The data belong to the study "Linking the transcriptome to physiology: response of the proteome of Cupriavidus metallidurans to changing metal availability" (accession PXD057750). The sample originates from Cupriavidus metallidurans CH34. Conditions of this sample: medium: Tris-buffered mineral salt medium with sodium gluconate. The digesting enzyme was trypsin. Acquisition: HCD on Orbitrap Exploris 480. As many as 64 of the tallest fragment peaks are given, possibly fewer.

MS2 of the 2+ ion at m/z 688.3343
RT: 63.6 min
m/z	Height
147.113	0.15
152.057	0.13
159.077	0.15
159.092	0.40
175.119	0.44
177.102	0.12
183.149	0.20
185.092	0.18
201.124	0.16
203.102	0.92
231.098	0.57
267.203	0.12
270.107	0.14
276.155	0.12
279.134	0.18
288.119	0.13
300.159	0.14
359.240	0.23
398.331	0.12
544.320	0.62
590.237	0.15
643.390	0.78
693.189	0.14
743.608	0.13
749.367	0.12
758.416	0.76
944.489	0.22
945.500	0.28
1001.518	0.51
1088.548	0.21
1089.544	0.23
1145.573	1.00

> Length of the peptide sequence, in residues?
13 residues.

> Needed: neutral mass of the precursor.
1374.654 Da, found by subtracting 1.00728 from the m/z and multiplying the difference by 2.

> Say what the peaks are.
159.092 [imm(W)], 175.119 [y1], 203.102 [a2], 231.098 [b2], 270.107 [b3-H2O], 288.119 [b3], 359.240 [y3], 544.320 [y5], 643.390 [y6], 758.416 [y7], 944.489 [y8], 1001.518 [y9], 1088.548 [y10], 1089.544 [y10 iso1], 1145.573 [y11]

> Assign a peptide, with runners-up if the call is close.
TEGSGWDVGQAIR
Match probability: 99%

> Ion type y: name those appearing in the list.
y1, y3, y5, y6, y7, y8, y9, y10 and y11.

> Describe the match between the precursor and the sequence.
Error +0.9 ppm vs. calculated m/z 688.3337.

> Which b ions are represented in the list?
b2 and b3.

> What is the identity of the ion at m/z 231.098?
At m/z 231.098: b2, corresponding to the first 2 residues (TE), charge 1+.